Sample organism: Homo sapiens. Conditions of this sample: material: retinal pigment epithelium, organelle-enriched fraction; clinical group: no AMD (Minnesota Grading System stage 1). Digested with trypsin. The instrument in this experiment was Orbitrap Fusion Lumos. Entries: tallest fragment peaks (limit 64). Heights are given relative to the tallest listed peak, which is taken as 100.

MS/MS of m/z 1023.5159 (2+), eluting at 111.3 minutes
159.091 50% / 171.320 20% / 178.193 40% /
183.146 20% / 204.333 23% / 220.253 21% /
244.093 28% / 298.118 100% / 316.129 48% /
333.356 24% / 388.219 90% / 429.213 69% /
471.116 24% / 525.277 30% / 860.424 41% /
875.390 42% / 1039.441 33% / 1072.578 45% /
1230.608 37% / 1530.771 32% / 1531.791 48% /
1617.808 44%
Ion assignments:
mz,ion
388.219,y4+
525.277,y5+
860.424,y8+
1072.578,y10+
1617.808,y16+
316.129,b2+
429.213,b3+
875.390,b8+
298.118,b2-H2O+
159.091,imm W
Best match: [+42.0106]-SWLSSSQGVVLTAYHPSGK
ID confidence: highly likely
PTMs: acetylation on the N-terminus
Theoretical neutral mass: 2045.0218 Da
Intensity explained: 61%
From protein: Rho GTPase-activating protein 18 (ARHGAP18, Q8N392)